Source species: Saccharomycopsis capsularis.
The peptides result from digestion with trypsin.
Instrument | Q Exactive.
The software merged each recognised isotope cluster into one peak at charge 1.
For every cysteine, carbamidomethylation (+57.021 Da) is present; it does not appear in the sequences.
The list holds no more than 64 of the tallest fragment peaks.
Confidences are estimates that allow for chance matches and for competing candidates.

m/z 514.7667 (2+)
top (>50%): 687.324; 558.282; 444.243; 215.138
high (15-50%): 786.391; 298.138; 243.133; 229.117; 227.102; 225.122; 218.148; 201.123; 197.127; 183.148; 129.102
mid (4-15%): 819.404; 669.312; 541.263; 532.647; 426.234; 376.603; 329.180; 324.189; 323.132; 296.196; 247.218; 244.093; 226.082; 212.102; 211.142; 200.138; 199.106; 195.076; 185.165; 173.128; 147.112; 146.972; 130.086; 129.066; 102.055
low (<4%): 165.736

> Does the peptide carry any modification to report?
None.

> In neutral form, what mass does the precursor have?
Take the m/z, subtract 1.00728, multiply what remains by 2, and you get 1027.519 Da.

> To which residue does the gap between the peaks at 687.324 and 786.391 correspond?
With a residue mass of 99.068, valine (V) matches the gap of 99.067.

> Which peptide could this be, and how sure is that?
* ELVENPEAK (prob. 0.99)

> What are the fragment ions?
ion	m/z
a(2)	215.14
y(4)	444.24
y(6)	687.32
y(5)	558.28
y(2)	218.15
y(7)	786.39
internal-PE	227.10
b(2)	243.13
internal-PEA	298.14
internal-VE	229.12
b(2)-H2O	225.12
y(2)-NH3	201.12
y(1)-H2O	129.10
y(6)-H2O	669.31
a(1)	102.06
b(3)-H2O	324.19
y(1)	147.11
y(2)-H2O	200.14
internal-NP	212.10
y(3)-H2O	329.18
internal-PE-CO	199.11
y(1)-NH3	130.09
internal-EN-H2O	226.08
y(4)-H2O	426.23
y(5)-NH3	541.26
internal-EN	244.09